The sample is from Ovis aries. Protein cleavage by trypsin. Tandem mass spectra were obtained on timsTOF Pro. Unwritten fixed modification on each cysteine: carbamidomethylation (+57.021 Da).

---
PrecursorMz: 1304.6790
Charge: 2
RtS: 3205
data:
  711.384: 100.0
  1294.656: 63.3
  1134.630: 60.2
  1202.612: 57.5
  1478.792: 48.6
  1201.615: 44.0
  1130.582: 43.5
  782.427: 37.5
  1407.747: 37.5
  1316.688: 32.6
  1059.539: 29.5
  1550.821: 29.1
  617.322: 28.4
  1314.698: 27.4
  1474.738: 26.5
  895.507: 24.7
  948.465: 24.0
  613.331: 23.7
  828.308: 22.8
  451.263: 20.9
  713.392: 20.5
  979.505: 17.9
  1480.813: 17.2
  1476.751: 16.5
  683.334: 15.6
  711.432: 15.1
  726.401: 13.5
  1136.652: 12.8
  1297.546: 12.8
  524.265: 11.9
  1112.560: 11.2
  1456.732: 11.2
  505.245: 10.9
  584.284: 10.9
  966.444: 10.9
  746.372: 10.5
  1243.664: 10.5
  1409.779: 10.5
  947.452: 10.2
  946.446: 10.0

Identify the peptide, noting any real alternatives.
* FGEGLLEAELAALCPAALAPYYLR [high, 99%]

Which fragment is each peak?
mz,ion
451.263,y3
617.322,b6
711.384,y5
746.372,b7
782.427,y6
895.507,y7
946.446,b9
947.452,b9+i
1059.539,b10
1112.560,b11-18
1130.582,b11
1134.630,y10
1201.615,b12
1202.612,y22(2+)
1294.656,y11
1314.698,b13
1407.747,y12
1456.732,b14-18
1474.738,b14
1478.792,y13

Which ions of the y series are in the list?
y3, y5, y6, y7, y10, y11, y12, y13 and y22.

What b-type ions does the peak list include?
b6, b7, b9, b10, b11, b12, b13 and b14.

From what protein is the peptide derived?
Heat shock protein family B (small) member 6 (HSPB6, A0AC11C6K2), residues 89 to 112 (other genes whose proteins hold it: 1).